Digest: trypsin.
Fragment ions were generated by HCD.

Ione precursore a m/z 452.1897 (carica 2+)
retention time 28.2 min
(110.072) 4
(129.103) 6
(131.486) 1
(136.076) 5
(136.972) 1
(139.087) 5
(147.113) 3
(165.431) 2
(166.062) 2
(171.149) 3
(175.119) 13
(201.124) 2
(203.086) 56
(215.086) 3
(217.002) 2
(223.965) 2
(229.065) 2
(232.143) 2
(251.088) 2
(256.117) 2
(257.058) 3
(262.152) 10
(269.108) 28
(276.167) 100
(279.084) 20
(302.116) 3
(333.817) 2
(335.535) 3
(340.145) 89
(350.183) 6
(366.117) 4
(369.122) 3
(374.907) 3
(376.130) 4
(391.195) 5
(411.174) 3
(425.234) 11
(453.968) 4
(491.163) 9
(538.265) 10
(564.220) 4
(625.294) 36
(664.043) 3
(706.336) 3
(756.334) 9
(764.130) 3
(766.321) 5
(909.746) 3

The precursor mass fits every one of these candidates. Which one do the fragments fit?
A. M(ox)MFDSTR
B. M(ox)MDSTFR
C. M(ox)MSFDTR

C - M(ox)MSFDTR. Matching b and y ions: 5 for A, 4 for B and 8 for C.

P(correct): 0.95
Explained peaks: 175.119 -> y1 | 215.086 -> b2-CH4SO | 251.088 -> a2 | 276.167 -> y2 | 279.084 -> b2 | 302.116 -> b3-CH4SO | 366.117 -> b3 | 391.195 -> y3 | 538.265 -> y4 | 625.294 -> y5 | 756.334 -> y6